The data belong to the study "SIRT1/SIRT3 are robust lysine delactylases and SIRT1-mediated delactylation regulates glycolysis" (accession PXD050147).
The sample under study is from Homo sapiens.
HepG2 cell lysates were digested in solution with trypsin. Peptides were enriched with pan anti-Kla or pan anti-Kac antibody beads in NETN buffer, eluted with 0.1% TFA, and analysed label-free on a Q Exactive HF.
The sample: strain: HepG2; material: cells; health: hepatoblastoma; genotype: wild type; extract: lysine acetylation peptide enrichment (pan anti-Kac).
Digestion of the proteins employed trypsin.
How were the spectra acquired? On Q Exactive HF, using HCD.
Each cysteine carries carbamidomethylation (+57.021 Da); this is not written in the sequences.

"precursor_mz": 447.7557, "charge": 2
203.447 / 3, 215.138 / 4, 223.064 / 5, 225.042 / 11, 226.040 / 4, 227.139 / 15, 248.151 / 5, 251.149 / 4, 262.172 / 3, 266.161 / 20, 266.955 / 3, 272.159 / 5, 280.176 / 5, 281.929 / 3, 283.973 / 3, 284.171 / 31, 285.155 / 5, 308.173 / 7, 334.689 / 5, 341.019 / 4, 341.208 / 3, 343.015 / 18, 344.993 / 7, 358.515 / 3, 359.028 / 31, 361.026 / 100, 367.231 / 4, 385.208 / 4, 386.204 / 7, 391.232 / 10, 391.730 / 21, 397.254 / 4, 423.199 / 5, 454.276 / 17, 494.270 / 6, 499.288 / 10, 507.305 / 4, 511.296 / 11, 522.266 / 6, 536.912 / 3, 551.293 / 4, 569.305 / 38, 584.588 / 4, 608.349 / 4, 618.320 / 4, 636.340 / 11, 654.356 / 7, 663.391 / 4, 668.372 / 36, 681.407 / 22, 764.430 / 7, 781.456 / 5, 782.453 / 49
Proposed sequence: (ac)-ALVDK(ac)HK
Confidence: high, 99%
Modified residues: acetylation on the N-terminus and acetylation on K5; Formula: C40H67N11O12; Precursor error: -0.2 ppm; Intensity explained: 34%; Bond coverage: 5 of 6; Protein: C-terminal-binding protein 2 (CTBP2, P56545); Protein positions: 2-8; Protein's organism: Homo sapiens; Measured neutral mass: 893.497 Da; Order not fixed by the main ion series: H6-K7
Explained peaks: 284.171 (y2+), 454.276 (y3+), 569.305 (y4+), 285.155 (y4++), 668.372 (y5+), 334.689 (y5++), 781.456 (y6+), 391.232 (y6++), 227.139 (b2+), 266.161 (y2-H2O+), 551.293 (y4-H2O+), 764.430 (y6-NH3+), 385.208 (int. VDK(ac)), 423.199 (int. DK(ac)H), 522.266 (int. VDK(ac)H)